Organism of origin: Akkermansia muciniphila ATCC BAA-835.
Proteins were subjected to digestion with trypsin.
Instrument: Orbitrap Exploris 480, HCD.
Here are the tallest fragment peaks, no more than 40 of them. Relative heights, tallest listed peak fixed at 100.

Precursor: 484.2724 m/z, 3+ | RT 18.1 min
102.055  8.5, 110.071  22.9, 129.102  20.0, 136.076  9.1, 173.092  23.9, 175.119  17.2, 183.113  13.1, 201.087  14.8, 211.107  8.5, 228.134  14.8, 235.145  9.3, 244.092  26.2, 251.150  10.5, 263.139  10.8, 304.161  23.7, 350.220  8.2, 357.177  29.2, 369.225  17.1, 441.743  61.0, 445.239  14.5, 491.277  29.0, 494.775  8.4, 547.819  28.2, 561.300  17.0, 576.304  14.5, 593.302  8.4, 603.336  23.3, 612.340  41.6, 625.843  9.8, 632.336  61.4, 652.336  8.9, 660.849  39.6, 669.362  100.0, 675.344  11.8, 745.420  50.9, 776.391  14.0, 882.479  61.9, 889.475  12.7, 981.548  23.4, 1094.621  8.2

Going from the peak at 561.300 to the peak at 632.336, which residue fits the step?
Measured gap 71.036 versus residue mass 71.037: a match to alanine (A).

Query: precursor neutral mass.
1449.795 Da, found by subtracting 1.00728 from the m/z and multiplying the difference by 3.

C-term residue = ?
R (arginine).

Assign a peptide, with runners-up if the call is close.
INELVHLAKEER (99%)

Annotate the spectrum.
175.119,y_1
304.161,y_2
561.300,y_4
632.336,y_5
745.420,y_6
882.479,y_7
441.743,y_7++
981.548,y_8
491.277,y_8++
1094.621,y_9
547.819,y_9++
612.340,y_10++
669.362,y_11++
228.134,b_2
357.177,b_3
603.336,y_10-H2O++
660.849,y_11-NH3++
211.107,b_2-NH3
244.092,NE internal
251.150,HL internal
350.220,LVH internal
102.055,imm E
110.071,imm H

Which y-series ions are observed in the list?
y1, y2, y4, y5, y6, y7, y8, y9, y10 and y11.

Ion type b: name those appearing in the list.
b2 and b3.